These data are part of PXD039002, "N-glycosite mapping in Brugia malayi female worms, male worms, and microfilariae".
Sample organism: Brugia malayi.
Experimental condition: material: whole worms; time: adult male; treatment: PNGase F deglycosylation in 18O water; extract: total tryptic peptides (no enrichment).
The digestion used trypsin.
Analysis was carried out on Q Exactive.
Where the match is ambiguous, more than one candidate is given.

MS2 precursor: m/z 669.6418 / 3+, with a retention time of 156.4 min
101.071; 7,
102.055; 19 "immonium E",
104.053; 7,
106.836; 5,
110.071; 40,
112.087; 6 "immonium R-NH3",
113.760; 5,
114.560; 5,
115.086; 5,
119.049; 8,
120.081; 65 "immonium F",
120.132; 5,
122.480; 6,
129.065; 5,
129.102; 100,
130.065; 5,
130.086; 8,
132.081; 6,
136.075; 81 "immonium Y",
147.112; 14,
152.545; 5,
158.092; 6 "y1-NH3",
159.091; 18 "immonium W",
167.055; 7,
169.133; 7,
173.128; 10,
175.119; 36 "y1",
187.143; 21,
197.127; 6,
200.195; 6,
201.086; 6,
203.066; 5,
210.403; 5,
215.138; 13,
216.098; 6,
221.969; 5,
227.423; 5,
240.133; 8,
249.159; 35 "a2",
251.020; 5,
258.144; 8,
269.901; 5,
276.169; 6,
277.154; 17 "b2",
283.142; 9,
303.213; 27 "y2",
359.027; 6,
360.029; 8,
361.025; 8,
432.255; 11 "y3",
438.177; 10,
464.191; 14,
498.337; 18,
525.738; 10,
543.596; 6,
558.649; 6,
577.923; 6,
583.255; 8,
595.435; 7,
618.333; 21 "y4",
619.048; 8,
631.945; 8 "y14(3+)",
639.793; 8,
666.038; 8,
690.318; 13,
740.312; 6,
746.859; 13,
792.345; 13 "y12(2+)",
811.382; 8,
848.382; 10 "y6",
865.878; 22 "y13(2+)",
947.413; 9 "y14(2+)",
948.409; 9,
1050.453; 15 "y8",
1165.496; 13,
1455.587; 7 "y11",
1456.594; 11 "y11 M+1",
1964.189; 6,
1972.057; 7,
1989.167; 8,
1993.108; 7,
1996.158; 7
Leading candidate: IYFKEEFSDDDWEKR 0.99
Molecular formula: C92H127N21O30
Matched intensity: 42%
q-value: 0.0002
Protein match: Calreticulin (bma-crt-1, A0A0J9XSV8)
Protein positions: 36-50
Observed mass: 2005.904 Da